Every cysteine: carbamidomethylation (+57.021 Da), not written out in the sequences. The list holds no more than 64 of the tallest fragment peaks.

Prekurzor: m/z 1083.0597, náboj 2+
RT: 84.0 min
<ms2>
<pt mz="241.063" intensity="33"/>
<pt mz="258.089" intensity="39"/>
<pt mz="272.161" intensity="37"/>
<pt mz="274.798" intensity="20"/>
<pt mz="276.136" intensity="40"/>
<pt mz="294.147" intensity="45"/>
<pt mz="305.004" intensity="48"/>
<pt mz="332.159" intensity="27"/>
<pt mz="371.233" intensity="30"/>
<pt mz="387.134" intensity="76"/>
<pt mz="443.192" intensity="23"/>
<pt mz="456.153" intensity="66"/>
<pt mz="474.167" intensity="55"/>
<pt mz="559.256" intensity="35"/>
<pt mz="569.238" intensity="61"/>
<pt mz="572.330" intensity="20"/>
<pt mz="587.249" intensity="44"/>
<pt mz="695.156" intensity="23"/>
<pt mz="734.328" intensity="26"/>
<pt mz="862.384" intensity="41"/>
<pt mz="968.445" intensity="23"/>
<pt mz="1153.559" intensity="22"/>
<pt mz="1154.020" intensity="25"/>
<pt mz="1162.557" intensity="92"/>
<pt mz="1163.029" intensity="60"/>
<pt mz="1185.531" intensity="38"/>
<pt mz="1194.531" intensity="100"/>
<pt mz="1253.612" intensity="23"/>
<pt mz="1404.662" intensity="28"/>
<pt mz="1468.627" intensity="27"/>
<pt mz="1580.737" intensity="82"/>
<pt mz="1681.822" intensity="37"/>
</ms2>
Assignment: SLAVLTPTEFISSSNDNTIR [85%] / something unlisted [15%]
Mods: none
Elemental formula: C93H153N25O34
Precursor error: +1.7 ppm
Matched intensity: 16%
Bonds covered: 5 of 19
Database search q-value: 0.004
Observed mass: 2164.105 Da
Order taken from the database: S1-A3, P7-E9, F10-R20
Ions assigned:
ion	m/z
b3	272.161
b4	371.233
y11	1253.612
y14	1580.737
y15	1681.822

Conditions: The protease here was trypsin. Recorded with HCD fragmentation (instrument: Q Exactive HF-X).